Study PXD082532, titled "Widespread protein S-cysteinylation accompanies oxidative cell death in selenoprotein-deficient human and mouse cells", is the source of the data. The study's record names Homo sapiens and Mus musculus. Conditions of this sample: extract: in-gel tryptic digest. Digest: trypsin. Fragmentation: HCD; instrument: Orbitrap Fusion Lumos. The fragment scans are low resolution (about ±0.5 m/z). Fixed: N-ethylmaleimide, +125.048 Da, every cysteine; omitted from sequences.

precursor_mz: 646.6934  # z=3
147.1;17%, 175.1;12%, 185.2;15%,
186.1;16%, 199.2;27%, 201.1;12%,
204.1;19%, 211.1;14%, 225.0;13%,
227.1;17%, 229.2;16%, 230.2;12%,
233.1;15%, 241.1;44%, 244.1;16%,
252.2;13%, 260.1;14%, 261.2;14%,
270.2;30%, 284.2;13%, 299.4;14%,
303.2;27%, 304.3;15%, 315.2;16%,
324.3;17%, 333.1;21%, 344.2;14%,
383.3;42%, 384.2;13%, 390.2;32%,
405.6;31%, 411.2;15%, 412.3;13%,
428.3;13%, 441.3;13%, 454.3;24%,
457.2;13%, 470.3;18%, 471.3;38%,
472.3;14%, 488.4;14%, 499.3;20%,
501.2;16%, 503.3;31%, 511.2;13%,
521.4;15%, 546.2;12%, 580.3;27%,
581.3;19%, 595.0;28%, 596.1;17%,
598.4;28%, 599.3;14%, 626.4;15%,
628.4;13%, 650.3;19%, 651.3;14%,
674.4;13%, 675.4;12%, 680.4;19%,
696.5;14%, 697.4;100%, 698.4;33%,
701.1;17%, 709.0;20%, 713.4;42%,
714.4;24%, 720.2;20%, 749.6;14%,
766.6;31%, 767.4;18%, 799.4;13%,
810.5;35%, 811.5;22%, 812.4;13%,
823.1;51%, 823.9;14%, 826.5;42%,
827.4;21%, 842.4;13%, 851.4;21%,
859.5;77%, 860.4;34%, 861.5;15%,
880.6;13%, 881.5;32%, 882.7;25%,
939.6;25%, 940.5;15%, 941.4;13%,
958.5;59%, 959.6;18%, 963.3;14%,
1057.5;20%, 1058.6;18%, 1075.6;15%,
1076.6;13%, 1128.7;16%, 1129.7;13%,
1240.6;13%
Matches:
* (ac)-INISQVIAVVGQQNVEGK: very likely, 90%
Mods: acetylation on the N-terminus
Calculated mass: 1937.0582 Da
Error: +0.1 ppm
Share of listed intensity explained: 36%
Backbone bonds with an ion: 14 of 17
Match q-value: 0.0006
Observed mass: 1937.058 Da
Order taken from the database: I1-N2, G11-Q12, N14-V15
Ions assigned:
| m/z | ion |
|---|---|
| 147.1 | y1 |
| 204.1 | y2 |
| 252.2 | b2-H2O |
| 270.2 | b2 |
| 315.2 | y3-H2O |
| 333.1 | y3 |
| 383.3 | b3 |
| 384.2 | b3 isotope |
| 470.3 | b4 |
| 546.2 | y5 |
| 580.3 | b5-H2O |
| 598.4 | b5 |
| 599.3 | b5 isotope |
| 674.4 | y6 |
| 680.4 | b6-NH3 |
| 697.4 | b6 |
| 698.4 | b6 isotope |
| 810.5 | b7 |
| 811.5 | b7 isotope |
| 842.4 | y8-NH3 |
| 859.5 | y8 |
| 860.4 | y8 isotope |
| 881.5 | b8 |
| 958.5 | y9 |
| 959.6 | y9 isotope |
| 1057.5 | y10 |
| 1128.7 | y11 |
| 1129.7 | y11 isotope |